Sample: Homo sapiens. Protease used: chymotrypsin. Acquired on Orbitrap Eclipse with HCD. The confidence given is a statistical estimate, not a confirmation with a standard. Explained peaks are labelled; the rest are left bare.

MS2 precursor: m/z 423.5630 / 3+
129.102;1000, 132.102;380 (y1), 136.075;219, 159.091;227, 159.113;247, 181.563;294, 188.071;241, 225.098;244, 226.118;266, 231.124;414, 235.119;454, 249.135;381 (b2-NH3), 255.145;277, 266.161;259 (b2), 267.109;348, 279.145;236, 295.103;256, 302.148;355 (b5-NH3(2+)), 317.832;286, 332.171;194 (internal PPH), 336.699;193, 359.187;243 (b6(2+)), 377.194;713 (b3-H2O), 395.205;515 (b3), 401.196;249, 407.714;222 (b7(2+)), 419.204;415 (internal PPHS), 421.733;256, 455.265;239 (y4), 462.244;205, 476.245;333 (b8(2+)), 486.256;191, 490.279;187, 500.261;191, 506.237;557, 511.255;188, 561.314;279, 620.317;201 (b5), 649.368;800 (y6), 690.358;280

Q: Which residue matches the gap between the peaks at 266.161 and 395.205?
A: gap=129.044; residue=glutamate (E); residue mass=129.043

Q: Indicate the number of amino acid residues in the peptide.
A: Its length is 11 residues.

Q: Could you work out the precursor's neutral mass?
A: Mass (neutral) 1267.667 Da, computed as (m/z − 1.00728) × 3.

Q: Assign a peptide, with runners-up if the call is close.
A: KHEPQPPHSVL
Estimated probability: 0.99

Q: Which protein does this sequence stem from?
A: NCK-interacting protein with SH3 domain (NCKIPSD, Q9NZQ3), residues 605 to 615.

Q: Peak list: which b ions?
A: b2, b3, b5, b6, b7 and b8.